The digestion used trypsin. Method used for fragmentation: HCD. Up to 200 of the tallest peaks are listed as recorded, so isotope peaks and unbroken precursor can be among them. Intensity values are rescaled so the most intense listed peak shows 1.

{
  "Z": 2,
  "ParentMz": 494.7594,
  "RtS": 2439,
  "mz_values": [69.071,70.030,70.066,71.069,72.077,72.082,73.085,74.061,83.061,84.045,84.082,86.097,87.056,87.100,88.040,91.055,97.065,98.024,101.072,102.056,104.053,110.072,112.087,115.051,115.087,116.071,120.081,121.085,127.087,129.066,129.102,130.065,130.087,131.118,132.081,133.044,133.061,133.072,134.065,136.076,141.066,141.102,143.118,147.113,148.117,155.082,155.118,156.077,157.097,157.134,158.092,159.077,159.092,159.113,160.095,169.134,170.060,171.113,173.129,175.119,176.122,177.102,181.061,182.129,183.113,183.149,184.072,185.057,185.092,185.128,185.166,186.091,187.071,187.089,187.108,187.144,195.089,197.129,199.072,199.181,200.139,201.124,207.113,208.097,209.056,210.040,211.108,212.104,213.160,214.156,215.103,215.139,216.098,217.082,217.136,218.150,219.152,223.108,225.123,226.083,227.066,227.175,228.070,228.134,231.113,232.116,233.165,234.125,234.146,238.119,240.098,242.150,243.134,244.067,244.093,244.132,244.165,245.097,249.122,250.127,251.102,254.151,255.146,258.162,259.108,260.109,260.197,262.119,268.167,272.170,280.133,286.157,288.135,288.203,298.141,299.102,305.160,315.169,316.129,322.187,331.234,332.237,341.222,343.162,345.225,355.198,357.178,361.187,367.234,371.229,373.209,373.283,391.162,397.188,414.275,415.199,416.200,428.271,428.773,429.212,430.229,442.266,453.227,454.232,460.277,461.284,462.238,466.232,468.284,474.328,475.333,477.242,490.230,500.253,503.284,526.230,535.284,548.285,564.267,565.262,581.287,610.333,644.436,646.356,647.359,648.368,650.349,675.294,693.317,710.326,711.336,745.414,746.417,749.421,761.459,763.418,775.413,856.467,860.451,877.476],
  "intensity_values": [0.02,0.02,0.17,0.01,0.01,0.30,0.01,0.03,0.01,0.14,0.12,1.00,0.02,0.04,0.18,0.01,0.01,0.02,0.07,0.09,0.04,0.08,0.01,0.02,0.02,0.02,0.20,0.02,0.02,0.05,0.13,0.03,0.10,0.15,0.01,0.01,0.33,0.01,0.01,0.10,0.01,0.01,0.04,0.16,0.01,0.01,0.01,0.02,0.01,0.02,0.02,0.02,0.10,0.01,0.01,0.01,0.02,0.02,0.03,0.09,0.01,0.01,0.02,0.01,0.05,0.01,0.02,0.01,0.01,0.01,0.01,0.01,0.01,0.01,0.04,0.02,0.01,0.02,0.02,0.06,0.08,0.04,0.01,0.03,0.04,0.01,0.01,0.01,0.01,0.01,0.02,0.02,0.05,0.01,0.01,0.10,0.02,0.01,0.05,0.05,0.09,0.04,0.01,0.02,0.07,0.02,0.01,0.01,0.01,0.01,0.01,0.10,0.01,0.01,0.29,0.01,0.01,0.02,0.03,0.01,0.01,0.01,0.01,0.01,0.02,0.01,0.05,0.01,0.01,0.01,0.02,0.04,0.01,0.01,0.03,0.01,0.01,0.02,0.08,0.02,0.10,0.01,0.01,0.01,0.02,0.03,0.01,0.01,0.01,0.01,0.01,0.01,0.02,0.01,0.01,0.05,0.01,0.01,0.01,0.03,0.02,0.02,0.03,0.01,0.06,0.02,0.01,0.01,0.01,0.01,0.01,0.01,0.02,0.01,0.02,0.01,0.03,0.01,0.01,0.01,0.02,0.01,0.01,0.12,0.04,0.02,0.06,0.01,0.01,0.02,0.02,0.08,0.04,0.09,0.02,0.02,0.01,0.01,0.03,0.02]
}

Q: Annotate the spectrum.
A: 147.113 [y1 +K], 218.150 [y2 +A], 331.234 [y3 +L], 460.277 [y4 +E], 646.356 [y5 +W], 244.093 [b2 +DQ], 343.162 [b3 +V], 129.102 [y1-H2O], 130.087 [y1-NH3], 200.139 [y2-H2O], 201.124 [y2-NH3], 442.266 [y4-H2O], 226.083 [b2-H2O], 227.066 [b2-NH3], 88.040 [a1], 216.098 [a2], 315.169 [a3], 157.134 [int LA-CO], 185.128 [int LA], 215.139 [int EL-CO], 225.123 [int EL-H2O], 228.134 [int QV], 243.134 [int EL], 258.162 [int VW-CO], 286.157 [int VW], 288.135 [int WE-CO], 316.129 [int WE], 397.188 [int VWE-H2O], 415.199 [int VWE], 429.212 [int WEL], 500.253 [int WELA], 72.082 [imm V], 84.045 [imm E-H2O], 84.082 [imm K-NH3], 86.097 [imm L/I], 101.072 [imm Q], 102.056 [imm E], 159.092 [imm W], 73.085 [imm V isotope], 87.100 [imm L/I isotope], 148.117 [y1 isotope], 160.095 [imm W isotope], 219.152 [y2 isotope], 228.070 [b2-NH3 isotope], 245.097 [b2 isotope], 332.237 [y3 isotope], 416.200 [int VWE isotope], 461.284 [y4 isotope], 647.359 [y5 isotope], 648.368 [y5 2nd isotope]

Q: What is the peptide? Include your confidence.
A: DQVWELAK
Confidence: firm
Alternative assignments: none

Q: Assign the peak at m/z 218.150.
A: The peak at m/z 218.150 comes from y2, that is, the last 2 residues (AK), charge 1+.

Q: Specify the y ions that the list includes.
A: y1, y2, y3, y4 and y5.